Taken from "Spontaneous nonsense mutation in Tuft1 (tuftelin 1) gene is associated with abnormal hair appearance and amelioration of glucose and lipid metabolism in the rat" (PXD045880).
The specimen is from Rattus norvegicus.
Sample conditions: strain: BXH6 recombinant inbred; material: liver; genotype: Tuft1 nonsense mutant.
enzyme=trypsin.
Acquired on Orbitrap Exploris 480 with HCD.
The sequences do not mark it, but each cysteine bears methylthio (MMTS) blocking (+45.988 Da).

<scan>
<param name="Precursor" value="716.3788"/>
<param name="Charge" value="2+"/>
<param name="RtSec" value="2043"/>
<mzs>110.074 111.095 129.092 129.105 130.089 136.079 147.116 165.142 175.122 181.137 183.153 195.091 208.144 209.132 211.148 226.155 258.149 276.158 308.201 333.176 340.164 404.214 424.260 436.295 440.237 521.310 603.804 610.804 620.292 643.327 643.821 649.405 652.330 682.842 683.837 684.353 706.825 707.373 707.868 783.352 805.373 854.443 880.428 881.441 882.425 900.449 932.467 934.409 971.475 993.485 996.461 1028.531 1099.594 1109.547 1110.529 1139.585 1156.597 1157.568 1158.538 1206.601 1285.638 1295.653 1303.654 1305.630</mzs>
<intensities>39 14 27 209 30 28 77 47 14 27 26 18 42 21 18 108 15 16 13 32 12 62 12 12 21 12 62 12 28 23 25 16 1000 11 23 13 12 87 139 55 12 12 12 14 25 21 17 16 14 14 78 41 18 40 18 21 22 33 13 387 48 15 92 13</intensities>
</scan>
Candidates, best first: {"KPPINVYSEAGEK": "very high"}
Formula: C64H102N16O21
Explained intensity: 73%
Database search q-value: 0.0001
Order not shown by the fragments: S8-E9
Explained peaks:
  208.14 b2-H2O
  209.13 b2-NH3
  226.16 b2
  258.15 y2-H2O
  276.16 y2
  333.18 y3
  404.21 y4
  436.30 b4
  521.31 int. PPINV
  603.80 y11++
  620.29 y6
  643.33 b12++
  643.82 y12-NH3++
  649.41 b6
  652.33 y12++
  707.37 prec-H2O++
  707.87 prec-NH3++
  783.35 y7
  882.43 y8
  996.46 y9
  1028.53 b9
  1099.59 b10
  1109.55 y10
  1139.59 b11-NH3
  1156.60 b11
  1206.60 y11
  1285.64 b12
  1303.65 y12